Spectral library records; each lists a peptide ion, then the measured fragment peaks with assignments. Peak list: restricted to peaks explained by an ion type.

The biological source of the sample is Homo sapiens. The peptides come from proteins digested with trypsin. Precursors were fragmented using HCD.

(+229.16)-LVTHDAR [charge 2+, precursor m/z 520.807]
110.071 40 H immonium
112.087 5 R-NH3 immonium
158.093 11 y1-NH3
175.119 38 y1
229.130 8 y2-NH3
230.170 51 intact tag
239.113 3 internal TH
246.156 100 y2
253.094 7 internal HD
315.259 8 a1
340.719 4 b4++
343.254 20 b1
354.141 6 internal THD
361.184 3 y3
398.233 16 b5++
414.329 5 a2
433.750 3 b6++
442.323 15 b2
453.209 3 internal VTHD
498.240 4 y4
525.359 3 b3-H2O
543.370 17 b3
599.292 3 y5
652.431 4 a4
680.427 5 b4
698.356 5 y6
795.456 22 b5
Probability correct: 99%

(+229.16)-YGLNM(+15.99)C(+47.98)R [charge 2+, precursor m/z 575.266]
112.087 6 R-NH3 immonium
136.076 3 Y immonium
158.092 9 y1-NH3
175.119 100 y1
230.170 51 intact tag
326.113 15 y2
365.239 9 a1
393.234 12 b1
409.150 5 y3-CH4SO
450.255 21 b2
473.149 2 y3
535.344 13 a3
563.339 13 b3
649.387 6 a4
677.382 23 b4
760.420 7 b5-CH4SO
Probability correct: 90%

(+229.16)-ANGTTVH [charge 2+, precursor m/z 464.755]
110.071 68 H immonium
156.077 100 y1
230.170 17 intact tag
237.135 1 y2-H2O
255.146 5 y2
273.212 3 a1
301.207 8 b1
415.251 6 b2
444.276 2 a3
472.272 10 b3
545.325 11 a4
555.307 8 b4-H2O
556.296 2 b4-NH3
573.320 27 b4
646.373 15 a5
656.357 13 b5-H2O
674.367 33 b5
755.420 2 b6-H2O
Probability correct: 99%

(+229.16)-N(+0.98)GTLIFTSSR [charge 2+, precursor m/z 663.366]
112.087 15 R-NH3 immonium
120.081 57 F immonium
158.092 26 y1-NH3
175.119 81 y1
230.170 99 intact tag
245.125 9 y2-NH3
332.158 8 y3-NH3
345.198 100 b1
503.267 12 b3
597.299 11 y5
616.351 48 b4
654.360 20 parent-H2O++
729.441 39 b5
876.503 14 b6
963.527 13 y9-H2O
981.538 100 y9
Probability correct: 99%